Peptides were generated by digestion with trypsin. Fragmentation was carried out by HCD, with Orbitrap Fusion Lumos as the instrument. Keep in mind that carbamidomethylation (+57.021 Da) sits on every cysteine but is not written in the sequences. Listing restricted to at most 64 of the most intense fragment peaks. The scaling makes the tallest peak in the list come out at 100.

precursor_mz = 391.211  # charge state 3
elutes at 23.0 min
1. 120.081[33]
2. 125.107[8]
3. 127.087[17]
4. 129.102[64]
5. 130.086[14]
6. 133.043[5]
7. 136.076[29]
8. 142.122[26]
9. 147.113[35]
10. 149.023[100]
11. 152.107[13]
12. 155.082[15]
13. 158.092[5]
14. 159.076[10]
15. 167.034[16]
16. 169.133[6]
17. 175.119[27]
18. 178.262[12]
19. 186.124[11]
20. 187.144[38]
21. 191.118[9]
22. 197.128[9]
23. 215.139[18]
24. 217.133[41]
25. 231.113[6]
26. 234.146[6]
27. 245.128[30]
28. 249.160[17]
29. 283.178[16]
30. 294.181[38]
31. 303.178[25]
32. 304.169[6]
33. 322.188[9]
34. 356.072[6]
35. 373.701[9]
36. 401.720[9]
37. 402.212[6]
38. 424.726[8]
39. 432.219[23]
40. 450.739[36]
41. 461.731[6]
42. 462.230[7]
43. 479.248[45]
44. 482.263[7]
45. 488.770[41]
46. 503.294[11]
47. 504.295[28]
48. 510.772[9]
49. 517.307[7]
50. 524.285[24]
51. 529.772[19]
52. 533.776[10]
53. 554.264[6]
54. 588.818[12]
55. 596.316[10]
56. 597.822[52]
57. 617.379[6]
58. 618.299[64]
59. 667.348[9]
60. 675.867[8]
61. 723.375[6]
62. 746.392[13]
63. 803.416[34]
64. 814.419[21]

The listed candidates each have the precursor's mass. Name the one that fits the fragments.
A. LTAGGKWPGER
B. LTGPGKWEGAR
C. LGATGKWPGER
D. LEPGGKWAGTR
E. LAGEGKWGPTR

The answer is B. Matched b and y ions stand at 4 for A, 12 for B, 2 for C, 2 for D and 2 for E.

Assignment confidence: 0.99
Peak identities: {"y1-17": 158.092, "y1": 175.119, "a2": 187.144, "b2-18": 197.128, "b2": 215.139, "internal-PGK": 283.178, "y3": 303.178, "y6^2": 373.701, "y7^2": 402.212, "y4": 432.219, "y8^2": 450.739, "y9^2": 479.248, "y10^2": 529.772, "y5": 618.299, "b7-17": 723.375, "y6": 746.392, "y7": 803.416}